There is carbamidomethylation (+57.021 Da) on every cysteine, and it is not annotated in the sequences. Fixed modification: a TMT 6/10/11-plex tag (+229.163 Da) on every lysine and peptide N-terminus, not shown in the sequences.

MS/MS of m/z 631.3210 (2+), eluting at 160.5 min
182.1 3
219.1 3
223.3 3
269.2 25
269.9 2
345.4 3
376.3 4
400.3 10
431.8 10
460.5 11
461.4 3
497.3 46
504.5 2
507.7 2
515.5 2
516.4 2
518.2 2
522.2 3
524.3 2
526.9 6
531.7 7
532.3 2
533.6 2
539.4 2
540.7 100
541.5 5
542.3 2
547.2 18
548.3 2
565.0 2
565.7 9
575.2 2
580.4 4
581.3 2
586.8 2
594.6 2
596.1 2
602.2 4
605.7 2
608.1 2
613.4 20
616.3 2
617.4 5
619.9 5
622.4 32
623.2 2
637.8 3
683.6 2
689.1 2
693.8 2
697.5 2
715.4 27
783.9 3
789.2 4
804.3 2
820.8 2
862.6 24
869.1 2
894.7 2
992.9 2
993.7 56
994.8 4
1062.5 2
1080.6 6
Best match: DLGSIFMSY (confidence 99%)
Formula: C55[13C]4H89N10[15N]O17S | Error: +0.9 ppm | Intensity explained: 49% | Cleavages seen: 7 of 8 | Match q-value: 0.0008
Marked peaks: 182.1 y1 | 269.2 y2 | 345.4 b1 | 400.3 y3 | 497.3 b3-H2O | 515.5 b3 | 547.2 y4 | 548.3 y4 13C | 622.4 parent-H2O++ | 697.5 b5-H2O | 715.4 b5 | 804.3 y7 | 862.6 b6 | 993.7 b7 | 994.8 b7 13C | 1080.6 b8

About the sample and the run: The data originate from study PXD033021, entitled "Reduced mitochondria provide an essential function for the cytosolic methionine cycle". Derived from Paratrimastix pyriformis. Experimental condition: material: cells; tmt channels: differential centrifugation subcellular fractions (LOPIT). Proteins were cut into peptides with trypsin. These are CID spectra acquired on Orbitrap Fusion. The fragment scans are low resolution (about ±0.5 m/z).